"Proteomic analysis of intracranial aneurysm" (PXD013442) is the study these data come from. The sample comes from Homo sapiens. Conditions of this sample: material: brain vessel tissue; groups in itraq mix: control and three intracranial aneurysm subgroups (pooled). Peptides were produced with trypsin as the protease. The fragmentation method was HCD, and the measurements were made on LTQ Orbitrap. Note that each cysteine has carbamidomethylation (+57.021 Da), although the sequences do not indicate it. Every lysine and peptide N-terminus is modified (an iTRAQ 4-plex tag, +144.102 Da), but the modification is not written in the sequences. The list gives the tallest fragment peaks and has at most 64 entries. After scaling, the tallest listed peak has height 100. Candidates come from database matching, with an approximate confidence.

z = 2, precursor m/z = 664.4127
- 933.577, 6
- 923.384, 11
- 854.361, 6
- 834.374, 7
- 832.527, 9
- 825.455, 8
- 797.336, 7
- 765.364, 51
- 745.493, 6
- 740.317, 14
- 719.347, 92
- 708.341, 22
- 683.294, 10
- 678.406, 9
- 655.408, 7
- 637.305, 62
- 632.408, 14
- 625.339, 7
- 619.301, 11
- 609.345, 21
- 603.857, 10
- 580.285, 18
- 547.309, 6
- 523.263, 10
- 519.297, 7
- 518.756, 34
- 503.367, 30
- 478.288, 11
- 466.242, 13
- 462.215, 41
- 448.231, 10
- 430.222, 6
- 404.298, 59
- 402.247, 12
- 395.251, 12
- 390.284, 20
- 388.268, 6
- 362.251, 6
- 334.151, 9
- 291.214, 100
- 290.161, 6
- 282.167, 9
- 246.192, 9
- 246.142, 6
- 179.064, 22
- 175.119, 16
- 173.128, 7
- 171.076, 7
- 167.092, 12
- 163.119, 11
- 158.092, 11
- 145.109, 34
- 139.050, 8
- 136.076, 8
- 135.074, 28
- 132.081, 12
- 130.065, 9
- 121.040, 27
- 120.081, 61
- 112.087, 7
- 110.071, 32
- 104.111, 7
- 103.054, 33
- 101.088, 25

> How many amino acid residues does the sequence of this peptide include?
9 residues long.

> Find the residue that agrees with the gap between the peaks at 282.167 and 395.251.
The peaks are 113.084 apart, matching leucine or isoleucine (L/I) with residue mass 113.084.

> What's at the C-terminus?
K (lysine).

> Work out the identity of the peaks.
y1 = 291.214, y2 = 404.298, y3 = 503.367, y4 = 632.408, y5 = 745.493, y6 = 832.527, y7 = 933.577, b1 = 282.167, b2 = 395.251, b6 = 825.455, b3-H2O = 478.288, b5-H2O = 678.406, prec-H2O^2+ = 655.408, immonium H = 110.071, tag ion = 145.109

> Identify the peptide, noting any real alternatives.
1) HITSLEVIK	very high

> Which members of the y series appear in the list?
y1, y2, y3, y4, y5, y6 and y7.

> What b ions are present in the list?
b1, b2 and b6.

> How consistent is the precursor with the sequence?
We calculate m/z 664.4130, so the error is -0.5 ppm.